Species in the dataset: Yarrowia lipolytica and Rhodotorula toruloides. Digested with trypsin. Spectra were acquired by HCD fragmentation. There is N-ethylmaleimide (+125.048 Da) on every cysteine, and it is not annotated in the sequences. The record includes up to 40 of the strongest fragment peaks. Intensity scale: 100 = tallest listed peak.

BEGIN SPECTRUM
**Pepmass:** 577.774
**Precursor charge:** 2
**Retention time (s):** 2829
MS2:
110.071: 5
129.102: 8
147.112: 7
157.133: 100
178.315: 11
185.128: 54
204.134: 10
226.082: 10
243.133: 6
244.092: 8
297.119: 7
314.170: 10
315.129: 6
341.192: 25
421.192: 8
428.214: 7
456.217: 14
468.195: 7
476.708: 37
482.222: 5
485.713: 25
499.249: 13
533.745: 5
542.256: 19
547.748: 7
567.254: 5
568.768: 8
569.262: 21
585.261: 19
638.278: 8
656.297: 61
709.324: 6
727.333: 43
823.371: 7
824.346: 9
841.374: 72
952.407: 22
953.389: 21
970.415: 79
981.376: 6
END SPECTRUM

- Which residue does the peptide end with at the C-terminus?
  Residue: lysine (K).

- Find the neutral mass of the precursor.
  Evaluating 2 × (m/z − 1.00728) gives 1153.533 Da.

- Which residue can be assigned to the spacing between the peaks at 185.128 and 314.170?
  The gap comes to 129.042. The residue that fits is glutamate (E), residue mass 129.043.

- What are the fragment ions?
  110.071 immonium H; 129.102 y1-H2O; 147.112 y1; 157.133 a2; 185.128 b2; 204.134 y2; 226.082 internal-EN-H2O; 243.133 internal-LE; 244.092 internal-EN; 297.119 internal-ENA-H2O; 314.170 b3; 315.129 internal-ENA; 341.192 y3; 421.192 y8++; 428.214 b4; 456.217 y4; 476.708 y9-H2O++; 482.222 b5-NH3; 485.713 y9++; 499.249 b5; 533.745 y10-NH3++; 542.256 y10++; 567.254 y5-H2O; 568.768 prec-H2O++; 569.262 prec-NH3++; 585.261 y5; 656.297 y6; 709.324 y7-H2O; 727.333 y7; 823.371 y8-H2O; 824.346 y8-NH3; 841.374 y8; 952.407 y9-H2O; 953.389 y9-NH3; 970.415 y9

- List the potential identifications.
  ALENAAEDHGK
Reliability: 99%
Not ruled out: none

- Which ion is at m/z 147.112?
  The identity of the m/z 147.112 peak is y1: the last residue (K), charge 1+.

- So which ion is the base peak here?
  The m/z 157.133 peak is a2, meaning the first 2 residues (AL), charge 1+, minus CO.

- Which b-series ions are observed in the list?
  b2, b3, b4 and b5.

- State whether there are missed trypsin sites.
  Count: 0.